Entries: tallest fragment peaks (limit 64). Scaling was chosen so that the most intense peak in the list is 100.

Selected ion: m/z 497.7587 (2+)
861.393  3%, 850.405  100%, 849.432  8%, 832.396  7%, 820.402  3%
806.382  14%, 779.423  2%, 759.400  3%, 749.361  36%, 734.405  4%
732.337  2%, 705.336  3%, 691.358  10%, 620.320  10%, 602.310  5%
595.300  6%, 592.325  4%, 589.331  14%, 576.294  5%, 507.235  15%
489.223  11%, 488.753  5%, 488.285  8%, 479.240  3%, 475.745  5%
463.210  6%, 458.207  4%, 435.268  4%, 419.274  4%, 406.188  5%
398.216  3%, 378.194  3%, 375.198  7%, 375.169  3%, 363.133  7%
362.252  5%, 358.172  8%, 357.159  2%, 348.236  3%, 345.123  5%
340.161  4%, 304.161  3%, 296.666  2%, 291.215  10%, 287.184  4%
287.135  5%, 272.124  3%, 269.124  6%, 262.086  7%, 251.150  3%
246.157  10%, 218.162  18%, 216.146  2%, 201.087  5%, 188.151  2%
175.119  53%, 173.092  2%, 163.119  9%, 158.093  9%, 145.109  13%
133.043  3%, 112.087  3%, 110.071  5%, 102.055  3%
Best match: (itraq4)-TC(cam)TIAER
Estimated probability: 99%
Modifications: an iTRAQ 4-plex tag on the N-terminus and carbamidomethylation on C2
Chemical formula: C37[13C]3H71N12[15N]O14S
Precursor error: -0.7 ppm
Backbone bonds with an ion: 6 of 6
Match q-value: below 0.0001
Precursor neutral mass: 993.503 Da
Residues whose order the peaks leave open: none
Peak assignments: {"y1": 175.12, "y2": 304.16, "y3": 375.20, "y4": 488.29, "y5": 589.33, "y6": 749.36, "b1": 246.16, "b2": 406.19, "b3": 507.24, "b4": 620.32, "b5": 691.36, "b6": 820.40, "y1-NH3": 158.09, "y2-NH3": 287.14, "y3-NH3": 358.17, "y6-NH3": 732.34, "b3-H2O": 489.22, "b4-H2O": 602.31, "a1": 218.16, "a2": 378.19, "a3": 479.24, "a4": 592.33, "precursor-H2O++": 488.75, "int(AE-CO)": 173.09, "int(AE)": 201.09, "int(C(cam)T)": 262.09, "int(C(cam)TI-H2O)": 357.16, "int(C(cam)TI)": 375.17, "Imm-E": 102.06, "Imm-R-NH3": 112.09, "Imm-C(cam)": 133.04, "tag ion": 145.11}

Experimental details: The analysed material came from Mus musculus. Digestion was done with trypsin. The spectra were recorded on Q Exactive.